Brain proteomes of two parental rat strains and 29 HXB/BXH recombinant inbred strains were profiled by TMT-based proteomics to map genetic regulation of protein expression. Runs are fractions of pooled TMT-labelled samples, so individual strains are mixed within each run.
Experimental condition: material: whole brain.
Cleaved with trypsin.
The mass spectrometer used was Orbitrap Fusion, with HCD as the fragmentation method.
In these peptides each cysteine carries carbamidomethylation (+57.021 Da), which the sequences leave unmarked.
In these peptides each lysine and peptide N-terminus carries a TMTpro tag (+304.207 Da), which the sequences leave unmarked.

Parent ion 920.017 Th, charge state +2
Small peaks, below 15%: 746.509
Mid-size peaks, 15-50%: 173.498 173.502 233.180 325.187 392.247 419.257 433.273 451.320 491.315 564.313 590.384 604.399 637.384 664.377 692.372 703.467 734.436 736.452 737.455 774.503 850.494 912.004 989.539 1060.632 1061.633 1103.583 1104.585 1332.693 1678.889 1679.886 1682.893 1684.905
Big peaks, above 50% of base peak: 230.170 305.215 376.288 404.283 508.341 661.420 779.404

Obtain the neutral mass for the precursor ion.
1838.019 Da, from (m/z − 1.00728) × 2.

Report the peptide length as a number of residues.
11 residues in total.

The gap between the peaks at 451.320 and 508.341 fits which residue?
Gap: 57.021 | Match: glycine (G) | Residue mass: 57.021

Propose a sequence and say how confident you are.
VCQSPINVEGK 0.99

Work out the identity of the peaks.
451.320 y1 | 508.341 y2 | 637.384 y3 | 736.452 y4 | 850.494 y5 | 1060.632 y7 | 404.283 b1 | 564.313 b2 | 692.372 b3 | 779.404 b4 | 989.539 b6 | 1103.583 b7 | 491.315 y2-NH3 | 376.288 a1 | 664.377 a3 | 325.187 int PIN | 305.215 cleaved tag | 1061.633 y7 isotope | 1104.585 b7 isotope

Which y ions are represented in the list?
y1, y2, y3, y4, y5 and y7.